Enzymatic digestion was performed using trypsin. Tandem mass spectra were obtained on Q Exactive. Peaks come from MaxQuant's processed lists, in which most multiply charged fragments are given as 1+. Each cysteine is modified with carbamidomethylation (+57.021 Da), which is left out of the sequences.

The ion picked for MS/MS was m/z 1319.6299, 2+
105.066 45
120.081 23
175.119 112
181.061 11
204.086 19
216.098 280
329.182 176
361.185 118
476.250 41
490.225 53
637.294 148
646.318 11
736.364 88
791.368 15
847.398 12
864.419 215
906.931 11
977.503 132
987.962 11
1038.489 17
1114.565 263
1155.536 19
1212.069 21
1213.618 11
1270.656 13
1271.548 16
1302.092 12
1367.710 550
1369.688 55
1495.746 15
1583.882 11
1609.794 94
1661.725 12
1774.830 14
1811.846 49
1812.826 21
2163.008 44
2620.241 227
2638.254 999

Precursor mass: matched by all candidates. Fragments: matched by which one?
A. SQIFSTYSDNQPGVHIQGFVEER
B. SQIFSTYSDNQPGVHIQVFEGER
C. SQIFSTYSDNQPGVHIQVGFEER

(B)
Matched fragment ions of the b and y series: 22 for A, 25 for B and 23 for C.

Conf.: 99%
Ions assigned:
| m/z | ion |
|---|---|
| 120.08 | immonium F |
| 175.12 | y1 |
| 216.10 | b2 |
| 329.18 | b3 |
| 361.19 | y3 |
| 476.25 | b4 |
| 490.23 | y4 |
| 637.29 | y5 |
| 646.32 | b6-H2O |
| 736.36 | y6 |
| 847.40 | y7-NH3 |
| 864.42 | y7 |
| 977.50 | y8 |
| 987.96 | y17++ |
| 1038.49 | y18++ |
| 1114.57 | y9 |
| 1155.54 | y20++ |
| 1212.07 | y21++ |
| 1213.62 | y10 |
| 1270.66 | y11 |
| 1271.55 | b11 |
| 1367.71 | y12 |
| 1495.75 | y13 |
| 1609.79 | y14 |
| 1661.73 | b15 |
| 1774.83 | b16 |
| 1811.85 | y16 |
| 2163.01 | y19 |
| 2638.25 | precursor |